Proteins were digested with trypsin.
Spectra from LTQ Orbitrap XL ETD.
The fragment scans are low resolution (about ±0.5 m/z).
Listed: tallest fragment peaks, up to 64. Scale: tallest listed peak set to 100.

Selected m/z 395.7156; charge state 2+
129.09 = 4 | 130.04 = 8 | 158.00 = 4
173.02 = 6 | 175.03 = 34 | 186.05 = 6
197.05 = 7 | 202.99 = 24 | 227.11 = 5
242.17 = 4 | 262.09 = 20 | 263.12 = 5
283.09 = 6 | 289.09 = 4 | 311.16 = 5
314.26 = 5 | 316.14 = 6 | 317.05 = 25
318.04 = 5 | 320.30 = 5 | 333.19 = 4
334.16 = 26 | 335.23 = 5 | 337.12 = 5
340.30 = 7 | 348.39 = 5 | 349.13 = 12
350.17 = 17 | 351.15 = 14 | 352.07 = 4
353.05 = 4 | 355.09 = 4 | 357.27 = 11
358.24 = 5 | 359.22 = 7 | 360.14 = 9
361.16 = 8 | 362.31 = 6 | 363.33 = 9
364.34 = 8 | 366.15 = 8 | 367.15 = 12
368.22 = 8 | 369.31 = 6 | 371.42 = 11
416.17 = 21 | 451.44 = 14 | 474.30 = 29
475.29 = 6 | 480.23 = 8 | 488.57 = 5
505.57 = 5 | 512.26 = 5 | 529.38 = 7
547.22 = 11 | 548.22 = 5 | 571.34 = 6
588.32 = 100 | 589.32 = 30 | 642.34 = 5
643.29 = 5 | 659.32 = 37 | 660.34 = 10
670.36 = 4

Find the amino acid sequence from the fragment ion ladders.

Taking the precursor at m/z 395.7156 with its charge of 2+, we get a neutral mass of 789.417 Da.

y ions: C-terminus first, starting mass water plus a proton (19.018):
y2 262.09: +243.07 = possibly D + K/Q, or E + N, or G + W, or R + S (order not shown)
y4 474.30: +212.21 = possibly D + P, or L/I + V (order not shown)
y5 588.32: +114.02 = N
y6 659.32: +71.00 = A
Final y -> MH+: 131.10 = M

Series: b; read from: N-terminus; start: a proton (1.007):
b2 202.99: +201.98 = possibly A + M, or D + S, or T + T (order not shown)
b3 317.05: +114.06 = N
b4 416.17: +99.12 = V
The gap from the last b ion to the whole peptide (MH+, less water) is 356.24, which corresponds to residues left unassigned

The complement of y 262.09 lies 113.17 from b 416.17: L/I

Together the steps give MANVL(243.07 Da), with each open stretch written as its mass. Read L as L or I.

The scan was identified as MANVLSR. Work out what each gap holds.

- SR: calculated 243.133, observed 243.07
The whole peptide comes to 789.417 Da, against 789.417 measured.

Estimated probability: 0.99
Labelled peaks:
y2 +SR: 262.09
y4 +VL: 474.30
y5 +N: 588.32
y6 +A: 659.32
b2 +MA: 202.99
b3 +N: 317.05
b4 +V: 416.17
y1-NH3: 158.00
y3-H2O: 357.27
y6-NH3: 642.34
b5-NH3: 512.26
a3: 289.09
y1 or a2: 175.03
y4+i: 475.29
y5+i: 589.32
y6+i: 660.34